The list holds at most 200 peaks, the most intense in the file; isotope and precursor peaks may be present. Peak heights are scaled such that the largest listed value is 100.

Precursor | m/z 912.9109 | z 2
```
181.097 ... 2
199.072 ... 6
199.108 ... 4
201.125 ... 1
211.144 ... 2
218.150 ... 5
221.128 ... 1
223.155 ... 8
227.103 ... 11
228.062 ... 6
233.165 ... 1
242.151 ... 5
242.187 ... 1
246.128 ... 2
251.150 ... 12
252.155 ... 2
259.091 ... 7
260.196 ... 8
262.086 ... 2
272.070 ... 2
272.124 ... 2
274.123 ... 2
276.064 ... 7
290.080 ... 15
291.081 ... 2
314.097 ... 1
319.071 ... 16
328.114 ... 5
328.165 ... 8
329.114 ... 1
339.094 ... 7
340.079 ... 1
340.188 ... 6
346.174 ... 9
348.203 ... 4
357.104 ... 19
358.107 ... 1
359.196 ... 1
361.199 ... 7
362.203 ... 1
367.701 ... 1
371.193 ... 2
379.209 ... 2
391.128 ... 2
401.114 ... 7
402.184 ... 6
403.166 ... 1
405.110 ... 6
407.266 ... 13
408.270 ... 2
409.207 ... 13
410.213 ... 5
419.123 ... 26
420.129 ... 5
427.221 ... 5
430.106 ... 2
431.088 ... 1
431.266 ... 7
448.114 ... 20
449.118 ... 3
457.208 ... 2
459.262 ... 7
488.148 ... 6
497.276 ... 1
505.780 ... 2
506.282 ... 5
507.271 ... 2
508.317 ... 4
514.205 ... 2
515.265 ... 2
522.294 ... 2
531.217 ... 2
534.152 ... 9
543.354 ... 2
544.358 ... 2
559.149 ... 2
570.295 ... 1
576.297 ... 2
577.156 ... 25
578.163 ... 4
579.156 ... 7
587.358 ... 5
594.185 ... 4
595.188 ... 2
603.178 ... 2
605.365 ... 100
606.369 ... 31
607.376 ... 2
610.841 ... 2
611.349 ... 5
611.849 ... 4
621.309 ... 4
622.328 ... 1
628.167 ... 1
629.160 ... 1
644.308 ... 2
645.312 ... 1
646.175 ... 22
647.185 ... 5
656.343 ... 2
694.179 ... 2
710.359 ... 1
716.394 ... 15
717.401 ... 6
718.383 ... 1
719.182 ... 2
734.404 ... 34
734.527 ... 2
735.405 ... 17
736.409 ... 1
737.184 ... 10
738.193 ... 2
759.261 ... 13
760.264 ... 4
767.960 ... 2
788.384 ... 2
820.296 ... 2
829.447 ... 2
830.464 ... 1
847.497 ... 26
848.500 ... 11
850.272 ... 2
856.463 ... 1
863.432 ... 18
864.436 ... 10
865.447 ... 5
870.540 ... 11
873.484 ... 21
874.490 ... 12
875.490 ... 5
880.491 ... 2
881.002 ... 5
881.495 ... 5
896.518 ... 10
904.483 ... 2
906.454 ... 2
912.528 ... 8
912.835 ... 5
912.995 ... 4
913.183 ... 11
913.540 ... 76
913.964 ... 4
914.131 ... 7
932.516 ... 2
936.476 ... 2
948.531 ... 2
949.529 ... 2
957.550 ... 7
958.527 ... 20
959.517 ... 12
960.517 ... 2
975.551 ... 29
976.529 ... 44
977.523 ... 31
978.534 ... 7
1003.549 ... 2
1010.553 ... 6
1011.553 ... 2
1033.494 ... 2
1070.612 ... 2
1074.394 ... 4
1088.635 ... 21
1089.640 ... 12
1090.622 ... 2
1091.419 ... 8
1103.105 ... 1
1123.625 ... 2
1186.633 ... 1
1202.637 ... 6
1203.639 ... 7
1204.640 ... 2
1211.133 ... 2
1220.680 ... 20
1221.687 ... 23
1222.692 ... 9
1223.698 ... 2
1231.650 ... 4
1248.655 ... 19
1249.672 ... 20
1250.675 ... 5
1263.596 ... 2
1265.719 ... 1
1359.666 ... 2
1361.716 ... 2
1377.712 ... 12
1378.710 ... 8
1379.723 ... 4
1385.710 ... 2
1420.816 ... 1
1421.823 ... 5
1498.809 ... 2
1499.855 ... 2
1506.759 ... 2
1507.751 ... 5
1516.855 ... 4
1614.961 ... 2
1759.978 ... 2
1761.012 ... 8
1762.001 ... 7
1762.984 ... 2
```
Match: [Carbamyl]-DC[Carbamidomethyl]EEC[Carbamidomethyl]IQLEPTFIK [near certain]
Mods: carbamylation on the N-terminus, carbamidomethylation on C2 and carbamidomethylation on C5
Formula: C77H121N19O28S2
Precursor mass error: +0.1 ppm
Bonds covered: 11 of 13
Observed mass: 1823.807 Da
Peak identities: PT-18 internal 181.097, PT internal 199.108, EP internal 227.103, IQ internal 242.151, y2-18 242.187, C[Carbamidomethyl]I-28 internal 246.128, EE internal 259.091, y2 260.196, C[Carbamidomethyl]E-28 internal 262.086, C[Carbamidomethyl]E-18 internal 272.070, C[Carbamidomethyl]I internal 274.123, C[Carbamidomethyl]E internal 290.080, C[Carbamidomethyl]E internal 13C 291.081, b2 319.071, PTF-18 internal 328.165, LEP internal 340.188, PTF internal 346.174, QLE internal 371.193, C[Carbamidomethyl]EE-18 internal 401.114, C[Carbamidomethyl]IQ internal 402.184, EC[Carbamidomethyl]I internal 403.166, y3 407.266, y3 13C 408.270, C[Carbamidomethyl]EE internal 419.123, C[Carbamidomethyl]EE internal 13C 420.129, b3-18 430.106, b3 448.114, b3 13C 449.118, PTFI internal 459.262, y4 508.317, C[Carbamidomethyl]IQL internal 515.265, b4-18 559.149, b4 577.156, b4 13C 578.163, C[Carbamidomethyl]EEC[Carbamidomethyl] internal 579.156, y5-18 587.358, y5 605.365, y5 13C 606.369, y5 13C2 607.376, y6-18 716.394, y6-18 13C 717.401, b5-18 719.182, y6 734.404, y6 13C 735.405, y6 13C2 736.409, b5 737.184, b5 13C 738.193, y7-17 830.464, y7 847.497, y7 13C 848.500, b6 850.272, y8-18 957.550, y8-17 958.527, y8 975.551, y9-18 1070.612, b8-17 1074.394, y9 1088.635, y9 13C 1089.640, b8 1091.419, y10-17 1231.650, y10 1248.655, y11 1377.712, y11 13C 1378.710, y11 13C2 1379.723, y12 1506.759

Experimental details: The sample was obtained from Homo sapiens. Experimental condition: material: cell lysate tryptic digest; method: 1D RP UHPLC-MS/MS, 600 min gradient. The enzyme used for digestion was trypsin. These are HCD spectra.